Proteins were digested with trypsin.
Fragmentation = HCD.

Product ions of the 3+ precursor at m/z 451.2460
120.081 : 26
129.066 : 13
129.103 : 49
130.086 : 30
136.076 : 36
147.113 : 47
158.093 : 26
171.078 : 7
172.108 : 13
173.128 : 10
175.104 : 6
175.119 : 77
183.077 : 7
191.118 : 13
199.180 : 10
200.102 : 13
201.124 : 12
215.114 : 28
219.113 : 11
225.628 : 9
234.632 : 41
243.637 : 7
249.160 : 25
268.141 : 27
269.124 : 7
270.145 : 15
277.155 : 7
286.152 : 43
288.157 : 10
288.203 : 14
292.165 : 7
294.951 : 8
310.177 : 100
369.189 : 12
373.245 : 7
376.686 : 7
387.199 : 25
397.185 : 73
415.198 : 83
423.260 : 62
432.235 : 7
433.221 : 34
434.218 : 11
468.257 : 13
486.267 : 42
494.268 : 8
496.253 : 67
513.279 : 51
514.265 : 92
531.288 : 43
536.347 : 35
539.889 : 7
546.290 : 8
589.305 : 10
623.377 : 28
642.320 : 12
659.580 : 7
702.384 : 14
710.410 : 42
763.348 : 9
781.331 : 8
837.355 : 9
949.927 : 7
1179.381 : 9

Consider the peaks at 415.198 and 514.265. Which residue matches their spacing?
With a residue mass of 99.068, valine (V) matches the gap of 99.067.

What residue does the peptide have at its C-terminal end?
Lysine, K.

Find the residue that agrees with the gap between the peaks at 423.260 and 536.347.
A residue mass of 113.084, that of leucine or isoleucine (L/I), matches the observed gap of 113.087.

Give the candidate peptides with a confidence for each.
EREVQSSILYK
ID confidence: very strong

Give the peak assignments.
147.113	y(1)
310.177	y(2)
423.260	y(3)
536.347	y(4)
623.377	y(5)
710.410	y(6)
286.152	b(2)
415.198	b(3)
514.265	b(4)
642.320	b(5)
129.103	y(1)-18
130.086	y(1)-17
292.165	y(2)-18
268.141	b(2)-18
269.124	b(2)-17
397.185	b(3)-18
496.253	b(4)-18
387.199	a(3)
486.267	a(4)
173.128	internal SI-28
201.124	internal SI
249.160	internal LY-28
270.145	internal SSI-18
277.155	internal LY
288.157	internal SSI
513.279	internal REVQ
136.076	imm. Y

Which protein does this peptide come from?
Thyroid hormone receptor alpha (THRA, P10827), residues 371 to 381.

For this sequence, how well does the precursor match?
The m/z calculates to 451.2454, so the error is +1.4 ppm.

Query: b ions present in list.
b2, b3, b4 and b5.

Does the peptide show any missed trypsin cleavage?
Count: 1. Location: after R2.